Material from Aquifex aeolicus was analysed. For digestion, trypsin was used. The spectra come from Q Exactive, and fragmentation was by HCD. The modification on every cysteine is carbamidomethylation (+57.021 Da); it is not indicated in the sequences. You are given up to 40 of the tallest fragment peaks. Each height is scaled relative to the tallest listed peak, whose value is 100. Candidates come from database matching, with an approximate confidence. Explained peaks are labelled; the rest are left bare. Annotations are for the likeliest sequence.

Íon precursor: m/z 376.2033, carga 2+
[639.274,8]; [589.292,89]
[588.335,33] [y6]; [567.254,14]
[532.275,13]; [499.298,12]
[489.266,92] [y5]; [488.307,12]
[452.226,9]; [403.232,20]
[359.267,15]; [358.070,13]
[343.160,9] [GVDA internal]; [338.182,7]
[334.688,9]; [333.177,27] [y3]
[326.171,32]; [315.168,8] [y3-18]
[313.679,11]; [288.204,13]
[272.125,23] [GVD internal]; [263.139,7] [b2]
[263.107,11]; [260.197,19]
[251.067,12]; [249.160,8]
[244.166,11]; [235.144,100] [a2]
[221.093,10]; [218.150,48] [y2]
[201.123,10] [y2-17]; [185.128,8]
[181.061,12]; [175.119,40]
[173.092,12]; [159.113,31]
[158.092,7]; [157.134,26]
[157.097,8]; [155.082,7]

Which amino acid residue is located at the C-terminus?
That is lysine (K).

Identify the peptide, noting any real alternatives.
YVGVDAK, firm, 98%

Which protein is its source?
SoxAX cytochrome complex subunit A (aq_1807, O67673), residues 103 to 109.

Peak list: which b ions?
b2.

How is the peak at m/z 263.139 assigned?
m/z 263.139 is due to b2, that is, the first 2 residues (YV), charge 1+.